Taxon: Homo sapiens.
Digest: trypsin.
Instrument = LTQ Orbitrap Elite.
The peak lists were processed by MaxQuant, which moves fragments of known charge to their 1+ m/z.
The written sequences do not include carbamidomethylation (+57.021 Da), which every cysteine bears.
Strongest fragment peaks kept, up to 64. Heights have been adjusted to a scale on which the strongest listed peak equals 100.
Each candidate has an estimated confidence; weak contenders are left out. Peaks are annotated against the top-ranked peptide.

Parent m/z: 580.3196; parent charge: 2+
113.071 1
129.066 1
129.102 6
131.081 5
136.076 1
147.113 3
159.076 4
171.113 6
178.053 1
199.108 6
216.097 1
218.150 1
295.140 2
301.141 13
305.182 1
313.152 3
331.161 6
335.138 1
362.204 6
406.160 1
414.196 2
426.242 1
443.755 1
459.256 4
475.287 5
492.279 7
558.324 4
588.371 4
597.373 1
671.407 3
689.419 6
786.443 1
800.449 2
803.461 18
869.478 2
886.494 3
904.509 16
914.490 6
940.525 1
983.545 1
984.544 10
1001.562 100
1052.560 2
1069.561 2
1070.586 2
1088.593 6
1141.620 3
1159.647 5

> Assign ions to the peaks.
- y1-18, 129.102
- a2, 131.081
- y1, 147.113
- b2, 159.076
- int(LG), 171.113
- int(PT), 199.108
- int(TN), 216.097
- y2, 218.150
- int(PTN-18), 295.140
- y3, 305.182
- int(PTN), 313.152
- y4, 362.204
- int(PTNT), 414.196
- y9-18^2, 443.755
- y5, 475.287
- y10-18^2, 492.279
- y6, 588.371
- y7-18, 671.407
- y7, 689.419
- y8, 803.461
- y9-18, 886.494
- y9, 904.509
- y10-18, 983.545
- y10-17, 984.544
- y10, 1001.562
- y11-18, 1070.586
- y11, 1088.593

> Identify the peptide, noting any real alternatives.
ASPTNTLLGSAK (near certain)

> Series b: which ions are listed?
b2.